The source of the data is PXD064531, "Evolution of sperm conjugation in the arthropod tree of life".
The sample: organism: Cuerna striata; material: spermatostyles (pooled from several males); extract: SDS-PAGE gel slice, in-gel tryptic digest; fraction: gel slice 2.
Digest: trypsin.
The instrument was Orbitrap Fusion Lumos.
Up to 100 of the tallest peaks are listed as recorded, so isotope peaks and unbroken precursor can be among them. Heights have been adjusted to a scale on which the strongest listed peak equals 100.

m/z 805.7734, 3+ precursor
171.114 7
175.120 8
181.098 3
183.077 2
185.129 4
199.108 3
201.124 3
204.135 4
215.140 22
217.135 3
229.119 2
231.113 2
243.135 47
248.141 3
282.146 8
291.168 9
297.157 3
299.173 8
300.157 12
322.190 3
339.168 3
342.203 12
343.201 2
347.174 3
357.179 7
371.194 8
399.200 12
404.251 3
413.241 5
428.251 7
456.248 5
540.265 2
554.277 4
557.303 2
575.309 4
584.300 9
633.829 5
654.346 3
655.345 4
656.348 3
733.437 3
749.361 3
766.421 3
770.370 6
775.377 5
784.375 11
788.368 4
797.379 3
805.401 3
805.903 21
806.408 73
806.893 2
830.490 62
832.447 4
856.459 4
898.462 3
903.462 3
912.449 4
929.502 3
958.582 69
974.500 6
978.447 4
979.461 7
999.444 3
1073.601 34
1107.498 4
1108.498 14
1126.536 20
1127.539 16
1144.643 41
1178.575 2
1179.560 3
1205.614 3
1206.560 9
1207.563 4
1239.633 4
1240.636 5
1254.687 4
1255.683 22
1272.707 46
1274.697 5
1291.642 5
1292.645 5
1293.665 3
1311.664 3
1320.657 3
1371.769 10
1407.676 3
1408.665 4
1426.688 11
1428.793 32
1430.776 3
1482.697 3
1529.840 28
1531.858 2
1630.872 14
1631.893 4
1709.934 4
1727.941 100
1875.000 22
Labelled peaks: 175.120 y1, 733.437 y6, 830.490 y7, 958.582 y8, 1073.601 y9, 1144.643 y10, 1272.707 y11, 1371.769 y12, 1428.793 y13, 1529.840 y14, 1630.872 y15, 1727.941 y16, 1875.000 y17, 243.135 b2, 342.203 b3, 413.241 b4, 1254.687 y11-H2O, 1255.683 y11-NH3, 1709.934 y16-H2O, 929.502 y17-NH3^2+, 215.140 a2, 171.114 int. VA, 181.098 int. PT-H2O, 199.108 int. PT, 201.124 int. EV-CO, 229.119 int. EV, 282.146 int. EVA-H2O, 297.157 int. PAQ, 299.173 int. VAQ, 300.157 int. EVA, 357.179 int. PTTG, 557.303 int. PAQFL, 584.300 int. PTTGVQ
Best hit: LEVAQFPTTGVQADKPAQFLVR
Estimated probability: 0.99
Formula: C110H175N29O32
Calculated monoisotopic mass: 2414.2958 Da
Mass error: +1.1 ppm
Share of listed intensity explained: 62%
Source protein: Filamin (g.36524, A0A1B6GCS1)
Precursor neutral mass: 2414.298 Da
Stretches of unproven order: L1-E2, A17-V21